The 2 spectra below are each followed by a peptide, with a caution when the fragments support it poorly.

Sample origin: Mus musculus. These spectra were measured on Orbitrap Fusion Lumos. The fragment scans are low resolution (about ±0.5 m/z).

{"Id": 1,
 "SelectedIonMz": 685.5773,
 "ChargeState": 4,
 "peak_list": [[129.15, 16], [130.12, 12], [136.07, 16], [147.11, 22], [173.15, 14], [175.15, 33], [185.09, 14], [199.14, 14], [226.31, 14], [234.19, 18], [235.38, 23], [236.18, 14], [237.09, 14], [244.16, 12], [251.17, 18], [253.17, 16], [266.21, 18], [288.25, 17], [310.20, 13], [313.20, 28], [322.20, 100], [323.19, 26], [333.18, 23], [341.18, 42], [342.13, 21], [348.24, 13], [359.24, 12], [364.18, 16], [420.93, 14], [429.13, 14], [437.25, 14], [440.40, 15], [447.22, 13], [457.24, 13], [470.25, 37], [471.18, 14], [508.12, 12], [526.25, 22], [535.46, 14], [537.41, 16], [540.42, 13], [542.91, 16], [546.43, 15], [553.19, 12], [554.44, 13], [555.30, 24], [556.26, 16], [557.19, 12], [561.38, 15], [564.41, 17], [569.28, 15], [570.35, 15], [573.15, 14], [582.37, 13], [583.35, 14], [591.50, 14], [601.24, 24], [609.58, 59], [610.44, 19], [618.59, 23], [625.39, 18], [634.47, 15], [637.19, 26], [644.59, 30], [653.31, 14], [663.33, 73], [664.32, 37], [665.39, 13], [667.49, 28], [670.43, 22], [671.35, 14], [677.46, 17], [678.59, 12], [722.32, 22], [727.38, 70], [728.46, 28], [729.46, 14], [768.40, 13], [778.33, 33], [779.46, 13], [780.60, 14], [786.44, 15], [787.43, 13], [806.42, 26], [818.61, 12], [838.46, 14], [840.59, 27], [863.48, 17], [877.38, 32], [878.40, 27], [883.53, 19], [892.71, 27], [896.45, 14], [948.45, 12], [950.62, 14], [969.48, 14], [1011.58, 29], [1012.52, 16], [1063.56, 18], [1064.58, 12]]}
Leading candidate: LRPYFEGLSHSSS(ph)QTEIGSIHSAR
Est. probability: 0.40
Next best: LRPYFEGLSHSS(ph)SQTEIGSIHSAR, 0.30; LRPYFEGLSHS(ph)SSQTEIGSIHSAR, 0.20; LRPYFEGLS(ph)HSSSQTEIGSIHSAR, 0.05
The doubt is over which residue is modified.
Source protein: Phosphofurin acidic cluster sorting protein 2 (Pacs2, Q3V3Q7)
Peak annotations (first sequence): y1 = 175.15, y3 = 333.18, y4 = 470.25, y5 = 583.35, y6 = 670.43, y7 = 727.38, y8 = 840.59, y9 = 969.48, b5 = 677.46, b6 = 806.42, b7 = 863.48, b9 = 1063.56, b16++ = 950.62, y6-NH3 = 653.31, b2-NH3 = 253.17, b13-H3PO4++ = 722.32, b15-H2O++ or b15-NH3++ = 877.38, Y immonium = 136.07, y4 13C = 471.18, y7 13C = 728.46, b9 13C = 1064.58

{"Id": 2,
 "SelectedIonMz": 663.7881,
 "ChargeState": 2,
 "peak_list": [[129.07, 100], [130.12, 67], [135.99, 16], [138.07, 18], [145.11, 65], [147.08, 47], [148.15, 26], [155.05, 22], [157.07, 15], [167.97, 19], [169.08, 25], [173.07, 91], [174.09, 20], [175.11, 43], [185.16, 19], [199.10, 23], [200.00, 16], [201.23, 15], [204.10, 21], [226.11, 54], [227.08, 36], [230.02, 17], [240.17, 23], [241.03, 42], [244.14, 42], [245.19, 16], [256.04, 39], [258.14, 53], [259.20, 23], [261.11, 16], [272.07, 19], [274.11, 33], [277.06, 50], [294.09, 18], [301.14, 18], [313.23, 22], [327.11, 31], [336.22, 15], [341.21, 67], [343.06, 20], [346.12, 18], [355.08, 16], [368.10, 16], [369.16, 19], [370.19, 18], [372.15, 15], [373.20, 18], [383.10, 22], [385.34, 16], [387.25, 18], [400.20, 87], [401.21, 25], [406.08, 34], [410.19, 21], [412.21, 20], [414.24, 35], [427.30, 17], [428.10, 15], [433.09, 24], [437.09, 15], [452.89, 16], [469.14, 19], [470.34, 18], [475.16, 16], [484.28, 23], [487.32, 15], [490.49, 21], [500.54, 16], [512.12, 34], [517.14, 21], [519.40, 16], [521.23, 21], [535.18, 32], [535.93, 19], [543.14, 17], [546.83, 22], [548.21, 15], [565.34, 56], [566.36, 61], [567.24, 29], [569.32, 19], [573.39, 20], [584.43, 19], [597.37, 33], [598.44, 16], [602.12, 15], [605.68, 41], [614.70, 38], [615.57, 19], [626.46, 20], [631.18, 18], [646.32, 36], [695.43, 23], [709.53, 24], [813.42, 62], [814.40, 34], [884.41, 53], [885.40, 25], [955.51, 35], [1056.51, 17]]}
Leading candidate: TATAASEQS(ph)PGAR
Est. probability: 0.55
Next best: TATAAS(ph)EQSPGAR, 0.40
The doubt is over which residue is modified.
Source protein: NEDD4-like E3 ubiquitin-protein ligase WWP2 (Wwp2, Q9DBH0)
Peak annotations (first sequence): y1 = 175.11, y4 = 400.20, y6 = 695.43, b2 = 173.07, b3 = 274.11, y1-H2O = 157.07, y5-H3PO4 = 469.14, y6-H3PO4 = 597.37, y8-H3PO4 = 813.42, y9-H3PO4 = 884.41, y10-H3PO4 = 955.51, y11-H3PO4 = 1056.51, b2-H2O = 155.05, b3-H2O = 256.04, b4-H2O = 327.11, a2 = 145.11, parent-H3PO4++ = 614.70, y4 13C = 401.21, y6-H3PO4 13C = 598.44, y8-H3PO4 13C = 814.40, y9-H3PO4 13C = 885.40